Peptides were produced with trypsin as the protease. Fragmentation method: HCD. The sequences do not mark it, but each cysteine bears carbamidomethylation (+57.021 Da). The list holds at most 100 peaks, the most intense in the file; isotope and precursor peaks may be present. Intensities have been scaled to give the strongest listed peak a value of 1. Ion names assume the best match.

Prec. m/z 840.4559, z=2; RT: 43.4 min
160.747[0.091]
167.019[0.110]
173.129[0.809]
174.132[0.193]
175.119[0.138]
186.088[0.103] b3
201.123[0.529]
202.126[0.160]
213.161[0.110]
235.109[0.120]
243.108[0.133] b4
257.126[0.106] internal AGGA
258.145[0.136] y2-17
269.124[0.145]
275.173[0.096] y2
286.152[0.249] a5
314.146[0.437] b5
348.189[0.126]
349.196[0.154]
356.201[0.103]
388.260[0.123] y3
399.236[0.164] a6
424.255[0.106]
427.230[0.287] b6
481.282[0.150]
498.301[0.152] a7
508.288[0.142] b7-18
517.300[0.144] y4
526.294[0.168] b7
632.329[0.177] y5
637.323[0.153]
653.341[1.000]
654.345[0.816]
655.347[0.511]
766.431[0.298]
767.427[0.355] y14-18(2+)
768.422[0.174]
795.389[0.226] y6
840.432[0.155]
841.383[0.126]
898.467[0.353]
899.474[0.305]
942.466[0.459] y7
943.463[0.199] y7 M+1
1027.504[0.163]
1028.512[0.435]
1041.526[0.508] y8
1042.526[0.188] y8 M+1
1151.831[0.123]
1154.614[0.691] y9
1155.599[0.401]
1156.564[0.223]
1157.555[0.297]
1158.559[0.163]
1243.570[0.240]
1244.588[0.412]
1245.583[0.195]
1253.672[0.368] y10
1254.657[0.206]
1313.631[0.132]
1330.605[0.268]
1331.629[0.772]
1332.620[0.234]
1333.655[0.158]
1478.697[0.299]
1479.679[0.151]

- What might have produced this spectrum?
  GAGGALVLVFYDELQK
Confidence: 0.99
Next best: none close

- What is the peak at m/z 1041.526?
  It is y8 at m/z 1041.526: the last 8 residues (VFYDELQK), charge 1+.

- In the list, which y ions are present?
  y2, y3, y4, y5, y6, y7, y8, y9 and y10.